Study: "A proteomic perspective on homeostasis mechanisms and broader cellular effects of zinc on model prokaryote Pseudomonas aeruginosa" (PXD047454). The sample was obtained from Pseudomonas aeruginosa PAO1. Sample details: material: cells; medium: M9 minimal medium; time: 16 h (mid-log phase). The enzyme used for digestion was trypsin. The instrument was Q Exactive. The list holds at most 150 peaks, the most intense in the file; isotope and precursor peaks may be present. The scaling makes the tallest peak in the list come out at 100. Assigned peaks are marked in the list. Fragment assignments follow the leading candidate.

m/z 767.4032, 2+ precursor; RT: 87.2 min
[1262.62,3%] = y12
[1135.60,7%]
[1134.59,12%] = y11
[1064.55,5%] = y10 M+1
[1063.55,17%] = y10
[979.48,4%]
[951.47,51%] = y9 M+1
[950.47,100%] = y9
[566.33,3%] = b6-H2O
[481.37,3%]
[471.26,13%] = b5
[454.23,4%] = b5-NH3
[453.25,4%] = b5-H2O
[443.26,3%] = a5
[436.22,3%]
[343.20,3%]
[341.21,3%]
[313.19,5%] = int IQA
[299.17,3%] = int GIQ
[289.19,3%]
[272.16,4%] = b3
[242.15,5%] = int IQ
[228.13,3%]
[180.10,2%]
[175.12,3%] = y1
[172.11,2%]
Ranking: {"TGIQALPYGQTSAAR": "fairly high, 90%"}
Elemental formula: C66H108N20O22
Monoisotopic mass: 1532.7947 Da
Precursor mass error: -1.9 ppm
Matched intensity: 87%
Bonds covered: 5 of 14
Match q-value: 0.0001
Neutral mass: 1532.792 Da
Residues the ladder does not order: T1-I3, P7-A14